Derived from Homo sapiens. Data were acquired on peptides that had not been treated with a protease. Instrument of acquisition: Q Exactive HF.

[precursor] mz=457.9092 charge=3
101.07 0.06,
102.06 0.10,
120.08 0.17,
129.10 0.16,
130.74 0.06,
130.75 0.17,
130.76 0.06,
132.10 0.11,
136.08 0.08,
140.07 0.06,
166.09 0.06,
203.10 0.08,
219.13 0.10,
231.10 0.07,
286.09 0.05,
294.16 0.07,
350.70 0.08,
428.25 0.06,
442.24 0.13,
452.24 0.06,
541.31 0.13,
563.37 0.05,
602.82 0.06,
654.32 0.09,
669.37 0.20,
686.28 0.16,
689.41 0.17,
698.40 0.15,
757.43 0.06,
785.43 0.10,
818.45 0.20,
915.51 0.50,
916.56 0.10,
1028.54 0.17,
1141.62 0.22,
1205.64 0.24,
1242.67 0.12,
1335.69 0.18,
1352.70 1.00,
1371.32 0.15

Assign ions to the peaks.
1141.62 = y9, 120.08 = imm(F), 1028.54 = y8, 442.24 = int IGRD, 1242.67 = y10, 102.06 = a1, 654.32 = b6-H2O, 203.10 = a2, 350.70 = y5++, 294.16 = y4++, 231.10 = b2, 166.09 = y1, 101.07 = imm(Q)

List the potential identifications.
ETIGRDLHRQF
Confidence: 99%

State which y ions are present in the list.
y1, y4, y5, y8, y9 and y10.

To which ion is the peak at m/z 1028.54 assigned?
The identity of the m/z 1028.54 peak is y8: the last 8 residues (GRDLHRQF), charge 1+.